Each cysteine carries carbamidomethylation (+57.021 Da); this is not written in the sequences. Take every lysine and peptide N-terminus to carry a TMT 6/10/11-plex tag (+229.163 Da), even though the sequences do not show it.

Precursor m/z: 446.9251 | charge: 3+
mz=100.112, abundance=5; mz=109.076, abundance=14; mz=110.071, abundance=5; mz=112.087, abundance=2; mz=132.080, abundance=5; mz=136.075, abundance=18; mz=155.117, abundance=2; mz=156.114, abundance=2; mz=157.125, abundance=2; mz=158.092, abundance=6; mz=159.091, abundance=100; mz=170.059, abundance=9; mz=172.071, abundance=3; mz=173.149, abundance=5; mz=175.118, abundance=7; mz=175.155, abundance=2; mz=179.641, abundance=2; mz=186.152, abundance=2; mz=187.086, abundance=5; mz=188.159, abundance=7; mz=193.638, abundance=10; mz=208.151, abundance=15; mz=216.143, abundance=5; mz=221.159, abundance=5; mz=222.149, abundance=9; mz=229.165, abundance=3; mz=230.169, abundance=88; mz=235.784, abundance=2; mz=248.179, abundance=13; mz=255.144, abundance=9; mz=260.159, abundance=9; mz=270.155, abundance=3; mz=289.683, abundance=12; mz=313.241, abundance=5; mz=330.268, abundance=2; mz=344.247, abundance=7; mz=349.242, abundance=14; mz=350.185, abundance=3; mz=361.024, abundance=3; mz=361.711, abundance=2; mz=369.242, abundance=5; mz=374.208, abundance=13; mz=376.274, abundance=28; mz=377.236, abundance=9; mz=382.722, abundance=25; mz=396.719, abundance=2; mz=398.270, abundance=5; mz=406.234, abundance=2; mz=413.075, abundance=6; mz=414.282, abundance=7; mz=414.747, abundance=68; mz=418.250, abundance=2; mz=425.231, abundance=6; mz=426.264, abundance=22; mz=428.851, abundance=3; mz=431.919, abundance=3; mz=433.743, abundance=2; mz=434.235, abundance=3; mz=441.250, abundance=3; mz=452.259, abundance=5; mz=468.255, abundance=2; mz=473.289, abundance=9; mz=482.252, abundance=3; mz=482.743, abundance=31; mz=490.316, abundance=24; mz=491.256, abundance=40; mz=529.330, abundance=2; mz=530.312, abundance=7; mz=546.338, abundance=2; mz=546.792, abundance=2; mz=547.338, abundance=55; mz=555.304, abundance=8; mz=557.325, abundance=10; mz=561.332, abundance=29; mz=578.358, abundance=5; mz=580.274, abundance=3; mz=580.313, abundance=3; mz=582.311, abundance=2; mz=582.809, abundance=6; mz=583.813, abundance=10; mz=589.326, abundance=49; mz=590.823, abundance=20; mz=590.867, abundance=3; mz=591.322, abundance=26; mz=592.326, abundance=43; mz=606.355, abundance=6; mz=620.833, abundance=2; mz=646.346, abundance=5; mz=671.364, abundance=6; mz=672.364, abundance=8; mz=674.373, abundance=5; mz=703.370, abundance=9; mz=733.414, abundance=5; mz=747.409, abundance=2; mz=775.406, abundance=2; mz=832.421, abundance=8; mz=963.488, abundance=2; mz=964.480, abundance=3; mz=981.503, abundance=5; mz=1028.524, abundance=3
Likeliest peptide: RGYWGNK
Posterior probability: 0.99
Theoretical neutral mass: 1337.7610 Da | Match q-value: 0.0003 | From protein: Small ribosomal subunit protein uS5 (Rps2, P25444) | Position in protein: 167-173 | Protein's organism: Mus musculus | Order not shown by the fragments: none
Ions assigned:
112.087 imm. R-NH3
136.075 imm. Y
159.091 imm. W
193.638 b1++
222.149 b2++
230.169 cleaved tag
376.274 y1
396.719 b4++
425.231 b5++
426.264 b2-NH3
441.250 precursor-NH3+++
473.289 y2-NH3
482.252 b6++
490.316 y2
529.330 y3-H2O
530.312 y3-NH3
547.338 y3
578.358 a3
589.326 b3-NH3
606.355 b3
733.414 y4
775.406 b4-NH3
832.421 b5-NH3
963.488 b6

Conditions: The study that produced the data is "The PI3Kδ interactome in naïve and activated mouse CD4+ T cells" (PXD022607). The sample comes from Mus musculus. Recorded for this sample: material: CD4+ T cell blasts; extract: streptavidin affinity purification; mixed: p110δ-AviTag vs control pull-down, unstimulated vs TCR-stimulated. The digesting enzyme was trypsin. Fragmentation: HCD; instrument: Q Exactive Plus.